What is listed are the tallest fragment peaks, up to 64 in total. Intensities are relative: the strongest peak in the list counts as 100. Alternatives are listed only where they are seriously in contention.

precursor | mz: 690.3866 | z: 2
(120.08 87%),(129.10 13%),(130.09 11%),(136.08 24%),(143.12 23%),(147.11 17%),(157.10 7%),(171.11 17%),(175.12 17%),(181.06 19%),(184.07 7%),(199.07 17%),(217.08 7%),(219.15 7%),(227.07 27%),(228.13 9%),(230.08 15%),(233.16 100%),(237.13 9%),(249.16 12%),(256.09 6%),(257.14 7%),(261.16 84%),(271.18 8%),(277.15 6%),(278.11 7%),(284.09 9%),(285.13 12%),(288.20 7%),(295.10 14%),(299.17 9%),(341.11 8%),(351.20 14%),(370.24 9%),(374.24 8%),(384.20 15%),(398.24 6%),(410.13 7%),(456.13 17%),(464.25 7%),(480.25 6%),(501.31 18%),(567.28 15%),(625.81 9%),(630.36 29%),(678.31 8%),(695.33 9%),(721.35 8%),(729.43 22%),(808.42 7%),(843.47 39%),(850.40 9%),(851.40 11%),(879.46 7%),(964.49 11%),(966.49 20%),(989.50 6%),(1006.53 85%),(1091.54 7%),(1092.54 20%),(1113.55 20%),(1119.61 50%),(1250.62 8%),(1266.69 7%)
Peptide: IFIYNVENVIR
Chance of being right: 99%
Modified residues: none
Chemical formula: C65H102N16O17
Monoisotopic mass: 1378.7609 Da
Share of listed intensity explained: 56%
Backbone bonds with an ion: 9 of 10
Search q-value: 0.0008
Precursor neutral mass: 1378.759 Da
Interpreted peaks: Imm-F = 120.08, Imm-Y = 136.08, y1 = 175.12, a2 = 233.16, int(IY-CO) = 249.16, b2 = 261.16, y2-NH3 = 271.18, int(IY) = 277.15, int(YN) = 278.11, y2 = 288.20, y3-NH3 = 370.24, b3 = 374.24, y4 = 501.31, y5 = 630.36, y6 = 729.43, y7 = 843.47, b7 = 879.46, y8-NH3 = 989.50, y8 = 1006.53, y9 = 1119.61, y10 = 1266.69

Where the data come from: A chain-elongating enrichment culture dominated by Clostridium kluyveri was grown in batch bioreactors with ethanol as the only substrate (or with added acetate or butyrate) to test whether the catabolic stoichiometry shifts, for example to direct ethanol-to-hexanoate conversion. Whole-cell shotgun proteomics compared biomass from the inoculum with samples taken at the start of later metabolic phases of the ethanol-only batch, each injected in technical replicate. Enzymatic digestion was performed using trypsin. Recorded with HCD fragmentation (instrument: Q Exactive).